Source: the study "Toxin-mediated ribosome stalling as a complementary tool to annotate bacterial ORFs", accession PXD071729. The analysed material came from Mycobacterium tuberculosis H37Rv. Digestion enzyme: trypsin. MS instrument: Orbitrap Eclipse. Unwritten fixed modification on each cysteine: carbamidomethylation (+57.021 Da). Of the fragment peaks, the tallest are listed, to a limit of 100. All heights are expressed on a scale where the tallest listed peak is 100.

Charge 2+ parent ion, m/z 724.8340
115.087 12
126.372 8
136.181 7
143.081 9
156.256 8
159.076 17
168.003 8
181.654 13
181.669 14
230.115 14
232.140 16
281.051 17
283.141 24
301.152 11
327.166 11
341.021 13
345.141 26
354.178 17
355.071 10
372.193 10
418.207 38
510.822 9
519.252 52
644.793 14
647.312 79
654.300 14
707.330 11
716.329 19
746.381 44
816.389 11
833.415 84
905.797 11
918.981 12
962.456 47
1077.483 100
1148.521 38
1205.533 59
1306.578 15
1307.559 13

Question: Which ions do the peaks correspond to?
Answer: 232.140 y2 | 418.207 y4 | 519.252 y5 | 647.312 y6 | 746.381 y7 | 833.415 y8 | 962.456 y9 | 1077.483 y10 | 1148.521 y11 | 1205.533 y12 | 1306.578 y13 | 143.081 b2 | 301.152 b4 | 372.193 b5 | 816.389 y8-NH3 | 644.793 y13-H2O 2+ | 283.141 b4-H2O | 354.178 b5-H2O | 115.087 a2 | 716.329 prec-NH3 2+ | 159.076 internal TG | 230.115 internal QT | 345.141 internal TGAD

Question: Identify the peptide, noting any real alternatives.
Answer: AATGADESVQTGEGR
Probability: 0.99

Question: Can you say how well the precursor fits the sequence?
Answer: The theoretical m/z is 724.8342, which gives an error of -0.3 ppm.